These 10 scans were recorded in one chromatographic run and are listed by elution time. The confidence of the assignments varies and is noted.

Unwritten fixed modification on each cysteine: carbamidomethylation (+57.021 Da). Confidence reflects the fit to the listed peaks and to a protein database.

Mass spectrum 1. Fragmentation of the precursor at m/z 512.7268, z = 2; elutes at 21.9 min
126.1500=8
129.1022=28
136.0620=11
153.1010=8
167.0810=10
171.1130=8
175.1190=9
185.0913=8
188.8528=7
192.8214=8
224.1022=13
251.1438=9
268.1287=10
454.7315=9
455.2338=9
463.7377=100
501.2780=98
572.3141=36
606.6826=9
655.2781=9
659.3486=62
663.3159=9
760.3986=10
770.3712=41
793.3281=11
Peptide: S[Phospho]PTSAPTQR [99%]
PTMs: phosphorylation on S1; Error: +0.4 ppm; Share of listed intensity explained: 64%; Bonds covered: 5 of 8; Neutral mass: 1023.439 Da
Marked peaks: 175.1190 = y1 | 501.2780 = y4 | 251.1438 = y4^2+ | 572.3141 = y5 | 659.3486 = y6 | 760.3986 = y7 | 167.0810 = b2-H3PO4 | 268.1287 = b3-H3PO4 | 463.7377 = prec-H3PO4^2+

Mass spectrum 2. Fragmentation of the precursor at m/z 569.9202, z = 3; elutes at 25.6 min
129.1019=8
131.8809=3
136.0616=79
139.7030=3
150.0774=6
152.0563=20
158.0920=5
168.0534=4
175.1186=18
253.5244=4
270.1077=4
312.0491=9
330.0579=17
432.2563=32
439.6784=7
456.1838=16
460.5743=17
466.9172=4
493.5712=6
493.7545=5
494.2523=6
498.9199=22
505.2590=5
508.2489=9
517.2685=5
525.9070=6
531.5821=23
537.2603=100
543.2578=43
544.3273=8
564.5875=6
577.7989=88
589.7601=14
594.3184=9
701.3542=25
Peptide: DDRS[Phospho]PAREPGDVSAR [90%]
PTMs: phosphorylation on S4; Error: +0.8 ppm; Share of listed intensity explained: 50%; Bonds covered: 6 of 14; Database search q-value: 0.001; Neutral mass: 1706.739 Da
Marked peaks: 175.1186 = y1 | 432.2563 = y4 | 701.3542 = y7 | 493.7545 = y9^2+ | 577.7989 = y11^2+ | 439.6784 = b7^2+ | 158.0920 = y1-NH3 | 456.1838 = b4-H3PO4 | 589.7601 = b11-H3PO4^2+ | 537.2603 = prec-H3PO4^3+ | 270.1077 = int. PGD | 494.2523 = y9^2+ isotope

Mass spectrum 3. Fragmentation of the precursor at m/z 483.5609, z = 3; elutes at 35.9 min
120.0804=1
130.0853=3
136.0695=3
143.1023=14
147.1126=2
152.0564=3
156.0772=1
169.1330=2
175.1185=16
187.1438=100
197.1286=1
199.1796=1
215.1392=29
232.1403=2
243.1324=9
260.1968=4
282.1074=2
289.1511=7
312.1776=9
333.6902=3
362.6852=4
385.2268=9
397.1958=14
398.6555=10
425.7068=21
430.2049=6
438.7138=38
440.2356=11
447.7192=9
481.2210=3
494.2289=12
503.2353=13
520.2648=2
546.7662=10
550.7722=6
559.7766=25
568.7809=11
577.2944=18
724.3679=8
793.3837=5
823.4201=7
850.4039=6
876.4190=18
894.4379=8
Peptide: TILETS[Phospho]FHQHR [98%]
PTMs: phosphorylation on S6; Error: -0.0 ppm; Share of listed intensity explained: 54%; Bonds covered: 6 of 10; Neutral mass: 1447.661 Da
Marked peaks: 175.1185 = y1 | 312.1776 = y2 | 440.2356 = y3 | 577.2944 = y4 | 289.1511 = y4^2+ | 724.3679 = y5 | 362.6852 = y5^2+ | 215.1392 = b2 | 793.3837 = y6-H3PO4 | 397.1958 = y6-H3PO4^2+ | 894.4379 = y7-H3PO4 | 447.7192 = y7-H3PO4^2+ | 568.7809 = y9-H3PO4^2+ | 197.1286 = b2-H2O | 520.2648 = b9-H3PO4^2+ | 187.1438 = a2 | 243.1324 = int. LE | 120.0804 = F immonium

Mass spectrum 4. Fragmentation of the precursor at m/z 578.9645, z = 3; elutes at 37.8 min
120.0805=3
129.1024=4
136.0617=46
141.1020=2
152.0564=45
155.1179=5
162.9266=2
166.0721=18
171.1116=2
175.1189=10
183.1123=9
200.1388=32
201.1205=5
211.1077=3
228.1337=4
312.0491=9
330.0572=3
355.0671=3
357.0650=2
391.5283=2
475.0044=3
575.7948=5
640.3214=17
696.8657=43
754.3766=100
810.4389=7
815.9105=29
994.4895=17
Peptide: LGGLDTRPHY[Phospho]ITRR [65%]; alternatively LGGLDTRPHYIT[Phospho]RR [15%]; alternatively LGGLDT[Phospho]RPHYITRR [10%]
Neutral mass: 1733.872 Da
Marked peaks (best match): 175.1189 = y1 | 640.3214 = y9^2+ | 754.3766 = y11^2+ | 171.1116 = b2 | 228.1337 = b3 | 810.4389 = b8 | 200.1388 = a3

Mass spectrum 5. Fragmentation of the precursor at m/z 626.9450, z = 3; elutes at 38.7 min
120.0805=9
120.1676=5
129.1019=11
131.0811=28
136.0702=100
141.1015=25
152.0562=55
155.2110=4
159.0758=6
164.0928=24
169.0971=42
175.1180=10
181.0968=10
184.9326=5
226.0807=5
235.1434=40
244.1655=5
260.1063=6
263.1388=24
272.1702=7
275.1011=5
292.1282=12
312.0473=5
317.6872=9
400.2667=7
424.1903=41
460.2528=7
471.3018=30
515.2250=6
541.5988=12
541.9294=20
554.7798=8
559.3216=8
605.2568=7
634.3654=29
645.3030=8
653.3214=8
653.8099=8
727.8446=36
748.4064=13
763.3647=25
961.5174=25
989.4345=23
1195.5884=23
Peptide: SAPAMQSS[Phospho]GSFNYARPK [55%]; alternatively SAPAMQSSGS[Phospho]FNYARPK [40%]
Neutral mass: 1877.813 Da
Marked peaks (best match): 244.1655 = y2 | 400.2667 = y3 | 471.3018 = y4 | 634.3654 = y5 | 317.6872 = y5^2+ | 748.4064 = y6 | 159.0758 = b2 | 129.1019 = y1-H2O | 554.7798 = y10-H3PO4^2+ | 1195.5884 = y11-H3PO4 | 727.8446 = y13-H3PO4^2+ | 763.3647 = y14-H3PO4^2+ | 131.0811 = a2 | 292.1282 = int. GSF | 515.2250 = int. PAMQS | 120.0805 = F immonium

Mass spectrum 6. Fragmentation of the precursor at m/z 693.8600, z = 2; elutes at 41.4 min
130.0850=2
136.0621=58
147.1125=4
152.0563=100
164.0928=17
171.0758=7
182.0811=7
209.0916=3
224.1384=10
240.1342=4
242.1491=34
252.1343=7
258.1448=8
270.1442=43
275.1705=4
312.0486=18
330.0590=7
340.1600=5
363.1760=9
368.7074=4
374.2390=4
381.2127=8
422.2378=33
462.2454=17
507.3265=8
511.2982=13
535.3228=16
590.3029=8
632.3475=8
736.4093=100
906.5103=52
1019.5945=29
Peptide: S[Phospho]TVLGLPQHVQK [50%]; alternatively ST[Phospho]VLGLPQHVQK [50%]
Neutral mass: 1385.705 Da
Marked peaks (best match): 147.1125 = y1 | 275.1705 = y2 | 374.2390 = y3 | 511.2982 = y4 | 736.4093 = y6 | 368.7074 = y6^2+ | 906.5103 = y8 | 1019.5945 = y9 | 130.0850 = y1-NH3 | 258.1448 = y2-NH3 | 171.0758 = b2-H3PO4 | 270.1442 = b3-H3PO4 | 363.1760 = int. PQH | 462.2454 = int. PQHV | 590.3029 = int. PQHVQ

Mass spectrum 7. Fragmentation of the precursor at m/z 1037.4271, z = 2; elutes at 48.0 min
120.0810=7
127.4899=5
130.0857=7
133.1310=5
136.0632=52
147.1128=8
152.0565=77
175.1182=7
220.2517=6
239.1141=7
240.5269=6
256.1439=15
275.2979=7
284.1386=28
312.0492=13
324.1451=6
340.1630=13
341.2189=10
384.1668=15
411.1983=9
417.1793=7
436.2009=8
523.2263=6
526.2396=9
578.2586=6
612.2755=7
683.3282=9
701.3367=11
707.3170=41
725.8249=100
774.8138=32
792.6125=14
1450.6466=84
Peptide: GGGAPWPGGAQTYS[Phospho]PSSTCR [80%]; alternatively GGGAPWPGGAQT[Phospho]YSPSSTCR [5%]
Neutral mass: 2072.840 Da
Marked peaks (best match): 175.1182 = y1 | 436.2009 = y3 | 523.2263 = y4 | 707.3170 = y6 | 774.8138 = y14^2+ | 340.1630 = b5 | 526.2396 = b6 | 1450.6466 = y14-H3PO4 | 725.8249 = y14-H3PO4^2+ | 256.1439 = int. PW-CO | 284.1386 = int. PW | 411.1983 = int. PGGAQ

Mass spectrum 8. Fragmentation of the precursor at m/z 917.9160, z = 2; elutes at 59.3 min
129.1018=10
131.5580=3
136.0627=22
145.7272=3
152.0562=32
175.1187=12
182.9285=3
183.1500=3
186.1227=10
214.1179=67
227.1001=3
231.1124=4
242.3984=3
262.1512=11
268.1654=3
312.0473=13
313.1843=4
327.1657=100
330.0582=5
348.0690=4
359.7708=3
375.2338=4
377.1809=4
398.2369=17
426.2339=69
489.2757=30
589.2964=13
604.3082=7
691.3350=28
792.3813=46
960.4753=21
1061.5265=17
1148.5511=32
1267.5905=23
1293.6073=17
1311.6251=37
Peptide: [Acetyl]-AVNVYSTS[Phospho]VTSDNLSR [95%]
PTMs: acetylation on the N-terminus and phosphorylation on S8; Error: +1.6 ppm; Share of listed intensity explained: 78%; Bonds covered: 10 of 15; Neutral mass: 1833.817 Da
Marked peaks: 175.1187 = y1 | 262.1512 = y2 | 375.2338 = y3 | 489.2757 = y4 | 604.3082 = y5 | 691.3350 = y6 | 792.3813 = y7 | 327.1657 = b3 | 426.2339 = b4 | 589.2964 = b5 | 960.4753 = y9-H3PO4 | 1061.5265 = y10-H3PO4 | 1148.5511 = y11-H3PO4 | 1311.6251 = y12-H3PO4 | 398.2369 = a4 | 186.1227 = int. VN-CO | 214.1179 = int. VN | 313.1843 = int. VNV | 377.1809 = int. NVY

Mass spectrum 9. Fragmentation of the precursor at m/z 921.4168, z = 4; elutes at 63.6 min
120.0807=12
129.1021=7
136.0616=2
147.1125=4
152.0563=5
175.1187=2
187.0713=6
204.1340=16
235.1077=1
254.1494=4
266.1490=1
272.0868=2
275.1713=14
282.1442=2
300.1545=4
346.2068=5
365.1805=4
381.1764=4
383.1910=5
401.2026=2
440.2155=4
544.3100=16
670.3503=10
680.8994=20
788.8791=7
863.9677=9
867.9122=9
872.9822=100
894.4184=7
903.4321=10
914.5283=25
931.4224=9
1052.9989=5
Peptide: EGITGPPADSSKPIGPDDAIDALSSDFTCGS[Phospho]PTAAGK [85%]
PTMs: phosphorylation on S31; Error: -0.3 ppm; Share of listed intensity explained: 46%; Bonds covered: 11 of 36; Neutral mass: 3681.638 Da
Marked peaks: 147.1125 = y1 | 204.1340 = y2 | 275.1713 = y3 | 346.2068 = y4 | 544.3100 = y6 | 187.0713 = b2 | 300.1545 = b3 | 401.2026 = b4 | 867.9122 = b18^2+ | 903.4321 = b19^2+ | 1052.9989 = b22^2+ | 129.1021 = y1-H2O | 670.3503 = y8-H3PO4 | 931.4224 = y10-H3PO4 | 282.1442 = b3-H2O | 383.1910 = b4-H2O | 440.2155 = b5-H2O | 894.4184 = b19-H2O^2+ | 266.1490 = int. PPA | 381.1764 = int. PPAD | 120.0807 = F immonium

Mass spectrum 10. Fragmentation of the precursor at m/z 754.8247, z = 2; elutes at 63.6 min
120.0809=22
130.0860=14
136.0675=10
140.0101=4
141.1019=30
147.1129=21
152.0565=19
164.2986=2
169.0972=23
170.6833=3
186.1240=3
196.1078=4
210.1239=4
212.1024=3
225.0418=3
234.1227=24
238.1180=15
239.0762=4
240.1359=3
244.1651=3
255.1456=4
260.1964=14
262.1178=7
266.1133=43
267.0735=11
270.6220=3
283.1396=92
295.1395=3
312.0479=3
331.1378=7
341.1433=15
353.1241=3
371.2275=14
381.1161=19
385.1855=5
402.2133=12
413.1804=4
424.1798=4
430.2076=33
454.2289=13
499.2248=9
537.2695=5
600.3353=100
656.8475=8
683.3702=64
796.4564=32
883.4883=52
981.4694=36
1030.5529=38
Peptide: S[Phospho]VNFSLT[Phospho]PNEIK [99%]
PTMs: phosphorylation on S1 and phosphorylation on T7; Error: -0.8 ppm; Share of listed intensity explained: 76%; Bonds covered: 6 of 11; Neutral mass: 1507.635 Da
Marked peaks: 147.1129 = y1 | 260.1964 = y2 | 600.3353 = y5 | 981.4694 = y8 | 267.0735 = b2 | 381.1161 = b3 | 130.0860 = y1-NH3 | 371.2275 = y3-H2O | 683.3702 = y6-H3PO4 | 796.4564 = y7-H3PO4 | 883.4883 = y8-H3PO4 | 1030.5529 = y9-H3PO4 | 169.0972 = b2-H3PO4 | 283.1396 = b3-H3PO4 | 430.2076 = b4-H3PO4 | 140.0101 = a1 | 239.0762 = a2 | 353.1241 = a3 | 212.1024 = int. PN | 234.1227 = int. NF-CO | 262.1178 = int. NF | 341.1433 = int. PNE | 454.2289 = int. PNEI | 120.0809 = F immonium

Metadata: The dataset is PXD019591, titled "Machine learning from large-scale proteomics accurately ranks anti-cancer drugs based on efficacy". The sample was obtained from Homo sapiens. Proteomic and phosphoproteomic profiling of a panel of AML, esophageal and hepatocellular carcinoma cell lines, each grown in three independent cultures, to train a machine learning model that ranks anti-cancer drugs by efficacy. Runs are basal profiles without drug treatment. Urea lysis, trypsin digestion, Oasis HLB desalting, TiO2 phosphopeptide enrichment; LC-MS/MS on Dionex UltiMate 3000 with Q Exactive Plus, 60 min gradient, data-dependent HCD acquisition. Conditions of this sample: material: cancer cell line. The enzyme used for digestion was trypsin. Which instrument? Q Exactive Plus.